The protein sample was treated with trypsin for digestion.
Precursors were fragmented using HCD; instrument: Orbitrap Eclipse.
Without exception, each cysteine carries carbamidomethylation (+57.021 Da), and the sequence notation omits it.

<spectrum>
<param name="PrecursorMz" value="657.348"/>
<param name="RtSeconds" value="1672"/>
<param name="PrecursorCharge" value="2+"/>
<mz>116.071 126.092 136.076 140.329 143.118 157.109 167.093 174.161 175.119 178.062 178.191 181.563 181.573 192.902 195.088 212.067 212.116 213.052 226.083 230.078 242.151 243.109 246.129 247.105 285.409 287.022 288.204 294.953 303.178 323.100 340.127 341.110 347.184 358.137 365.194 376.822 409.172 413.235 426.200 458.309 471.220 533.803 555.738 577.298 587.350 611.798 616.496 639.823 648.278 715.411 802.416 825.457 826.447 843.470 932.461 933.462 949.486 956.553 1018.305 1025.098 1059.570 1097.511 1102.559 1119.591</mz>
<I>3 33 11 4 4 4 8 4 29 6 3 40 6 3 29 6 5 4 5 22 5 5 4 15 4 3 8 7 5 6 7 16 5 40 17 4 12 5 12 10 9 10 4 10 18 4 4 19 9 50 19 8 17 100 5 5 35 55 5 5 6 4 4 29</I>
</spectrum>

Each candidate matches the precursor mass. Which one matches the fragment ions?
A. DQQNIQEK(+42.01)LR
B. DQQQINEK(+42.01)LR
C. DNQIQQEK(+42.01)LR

Best fit: C
Matched b and y ions stand at 5 for A, 4 for B and 10 for C.

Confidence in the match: 99%
Identified fragments:
175.119,y1
288.204,y2
458.309,y3
587.350,y4
715.411,y5
843.470,y6
956.553,y7
230.078,b2
358.137,b3
471.220,b4
157.109,y1-H2O
825.457,y6-H2O
826.447,y6-NH3
413.235,y6-H2O^2
533.803,y8-H2O^2
212.067,b2-H2O
213.052,b2-NH3
340.127,b3-H2O
341.110,b3-NH3
242.151,int. QI
243.109,int. NQ
126.092,K(ac)-NH3 immonium
143.118,K(ac) immonium